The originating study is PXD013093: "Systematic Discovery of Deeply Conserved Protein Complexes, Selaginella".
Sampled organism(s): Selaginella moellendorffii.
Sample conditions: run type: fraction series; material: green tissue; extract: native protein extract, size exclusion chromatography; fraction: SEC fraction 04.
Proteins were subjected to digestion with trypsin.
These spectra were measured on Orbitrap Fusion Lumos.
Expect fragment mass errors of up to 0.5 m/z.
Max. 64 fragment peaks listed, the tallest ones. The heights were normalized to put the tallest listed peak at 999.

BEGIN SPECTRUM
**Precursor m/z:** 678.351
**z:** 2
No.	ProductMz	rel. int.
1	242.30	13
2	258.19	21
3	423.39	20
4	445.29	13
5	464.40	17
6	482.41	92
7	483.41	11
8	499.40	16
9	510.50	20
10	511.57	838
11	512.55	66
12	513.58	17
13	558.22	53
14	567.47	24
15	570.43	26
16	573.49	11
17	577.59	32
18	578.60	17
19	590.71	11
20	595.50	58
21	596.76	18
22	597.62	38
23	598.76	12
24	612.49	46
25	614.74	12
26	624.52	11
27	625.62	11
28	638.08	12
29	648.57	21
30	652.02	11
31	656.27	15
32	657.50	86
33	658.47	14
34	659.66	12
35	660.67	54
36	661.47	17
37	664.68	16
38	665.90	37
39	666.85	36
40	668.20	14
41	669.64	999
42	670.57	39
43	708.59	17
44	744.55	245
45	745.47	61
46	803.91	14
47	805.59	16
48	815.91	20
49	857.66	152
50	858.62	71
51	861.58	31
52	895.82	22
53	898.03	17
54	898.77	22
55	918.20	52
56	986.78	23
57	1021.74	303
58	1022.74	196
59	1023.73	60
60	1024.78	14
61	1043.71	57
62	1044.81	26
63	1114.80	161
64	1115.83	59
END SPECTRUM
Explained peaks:
| m/z | ion |
|---|---|
| 570.43 | y4 |
| 657.50 | y5 +S |
| 744.55 | y6 +S |
| 857.66 | y7 +I |
| 986.78 | y8 +E |
| 1043.71 | y9 +G |
| 1114.80 | y10 +A |
| 612.49 | b6 |
| 482.41 | b5-NH3 |
| 595.50 | b6-NH3 |
| 669.64 | parent-H2O++ |
| 483.41 | b5-NH3 iso1 |
| 658.47 | y5 iso1 |
| 745.47 | y6 iso1 |
| 858.62 | y7 iso1 |
| 1044.81 | y9 iso1 |
| 1115.83 | y10 iso1 |
Peptide call: QIAGEISSFFTR
Match confidence: 99%
Could also be: n/a
Chemical formula: C61H94N16O19; Bonds covered: 7 of 11